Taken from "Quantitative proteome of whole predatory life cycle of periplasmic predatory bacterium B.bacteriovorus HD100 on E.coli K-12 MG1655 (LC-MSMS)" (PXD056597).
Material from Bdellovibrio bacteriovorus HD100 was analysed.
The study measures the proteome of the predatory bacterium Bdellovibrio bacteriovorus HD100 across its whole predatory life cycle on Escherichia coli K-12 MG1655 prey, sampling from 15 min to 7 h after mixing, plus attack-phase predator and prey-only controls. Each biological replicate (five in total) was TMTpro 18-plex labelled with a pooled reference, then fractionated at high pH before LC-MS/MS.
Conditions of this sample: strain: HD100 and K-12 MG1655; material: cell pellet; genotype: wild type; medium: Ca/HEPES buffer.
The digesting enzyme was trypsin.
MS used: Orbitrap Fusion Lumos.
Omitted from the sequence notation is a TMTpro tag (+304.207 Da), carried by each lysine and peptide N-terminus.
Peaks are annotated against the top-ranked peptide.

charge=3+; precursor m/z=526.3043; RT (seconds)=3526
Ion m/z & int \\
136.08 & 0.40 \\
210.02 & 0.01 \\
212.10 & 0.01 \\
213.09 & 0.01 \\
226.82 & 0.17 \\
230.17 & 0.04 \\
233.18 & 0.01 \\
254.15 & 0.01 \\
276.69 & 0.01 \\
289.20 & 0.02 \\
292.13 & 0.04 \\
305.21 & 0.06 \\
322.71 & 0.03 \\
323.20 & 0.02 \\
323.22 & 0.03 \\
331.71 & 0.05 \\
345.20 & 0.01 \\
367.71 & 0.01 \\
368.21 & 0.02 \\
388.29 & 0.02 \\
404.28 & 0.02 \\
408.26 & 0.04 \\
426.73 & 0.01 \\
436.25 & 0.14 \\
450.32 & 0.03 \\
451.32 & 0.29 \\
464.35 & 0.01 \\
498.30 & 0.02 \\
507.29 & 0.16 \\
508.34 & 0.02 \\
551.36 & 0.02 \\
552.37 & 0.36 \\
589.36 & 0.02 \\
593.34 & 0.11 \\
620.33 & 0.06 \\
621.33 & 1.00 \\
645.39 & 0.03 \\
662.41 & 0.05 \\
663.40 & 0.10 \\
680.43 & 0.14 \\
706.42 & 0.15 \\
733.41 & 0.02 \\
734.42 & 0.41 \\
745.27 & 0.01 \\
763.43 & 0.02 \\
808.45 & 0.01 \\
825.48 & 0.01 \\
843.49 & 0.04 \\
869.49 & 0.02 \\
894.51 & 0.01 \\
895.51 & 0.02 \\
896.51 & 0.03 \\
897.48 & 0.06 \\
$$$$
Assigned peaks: b3+ 621.33, b4+ 734.42, imm(Y) 136.08, y2+ 552.37, y1+ 451.32, b2+ 507.29, a4+ 706.42, y3+ 680.43, b1+ 436.25, a3+ 593.34, y3-NH3+ 663.40, b5+ 897.48, whole tag 305.21, y3-H2O+ 662.41, y3-H2O++ 331.71, y4+ 843.49, internal-YQ 292.13, a1+ 408.26, a5+ 869.49, y2++ 276.69, y4-H2O+ 825.48
Top hit: MANIYQTK
Estimated probability: 0.99
Also possible: none
Elemental formula: C58[13C]14H119N13[15N]4O19S | Mass error: -1.9 ppm | Explained intensity: 82% | Bonds covered: 7 of 7 | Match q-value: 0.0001 | Neutral mass: 1575.891 Da